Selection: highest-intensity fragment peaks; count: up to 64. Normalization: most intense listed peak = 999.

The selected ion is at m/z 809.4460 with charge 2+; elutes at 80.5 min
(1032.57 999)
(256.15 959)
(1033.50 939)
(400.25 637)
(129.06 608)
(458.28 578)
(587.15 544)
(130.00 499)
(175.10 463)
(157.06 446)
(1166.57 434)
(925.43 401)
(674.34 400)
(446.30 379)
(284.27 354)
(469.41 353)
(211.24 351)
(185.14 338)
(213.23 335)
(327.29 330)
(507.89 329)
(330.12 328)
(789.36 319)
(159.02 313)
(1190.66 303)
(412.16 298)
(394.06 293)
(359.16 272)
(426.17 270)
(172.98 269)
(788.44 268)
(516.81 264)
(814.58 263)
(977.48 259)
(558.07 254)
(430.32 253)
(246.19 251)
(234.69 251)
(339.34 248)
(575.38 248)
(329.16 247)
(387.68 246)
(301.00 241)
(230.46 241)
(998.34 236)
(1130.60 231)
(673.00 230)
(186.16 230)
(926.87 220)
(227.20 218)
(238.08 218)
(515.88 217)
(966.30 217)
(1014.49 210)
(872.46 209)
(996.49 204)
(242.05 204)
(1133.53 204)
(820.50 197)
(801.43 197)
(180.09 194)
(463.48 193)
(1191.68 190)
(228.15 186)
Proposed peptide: GVVATGTPFNVESIVK, secure, 99%
PTMs: none | Calculated mass: 1616.8774 Da | Explained intensity: 34% | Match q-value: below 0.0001
Interpreted peaks: y9 1032.57, b3 256.15, a5 400.25, a2 129.06, b2 157.06, y6 674.34, y4 446.30, b4 327.29, y11 1190.66, y3 359.16, y7 788.44, y9++ 516.81, y2 246.19, y5 575.38, y13-H2O++ 673.00, b3-H2O 238.08, y10 1133.53, y11 isotope 1191.68

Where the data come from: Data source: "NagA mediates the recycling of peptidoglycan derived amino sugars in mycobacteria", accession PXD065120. The specimen is from Mycolicibacterium smegmatis. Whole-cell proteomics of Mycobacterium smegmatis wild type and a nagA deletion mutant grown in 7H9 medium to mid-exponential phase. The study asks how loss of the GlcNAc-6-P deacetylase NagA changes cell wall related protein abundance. Conditions of this sample: material: whole cells; medium: Middlebrook 7H9; time: mid-exponential phase (OD600 0.8); genotype: nagA deletion mutant. Digestion protease: trypsin. Spectrometer: Orbitrap Fusion. Fragment m/z values are accurate only to about 0.5.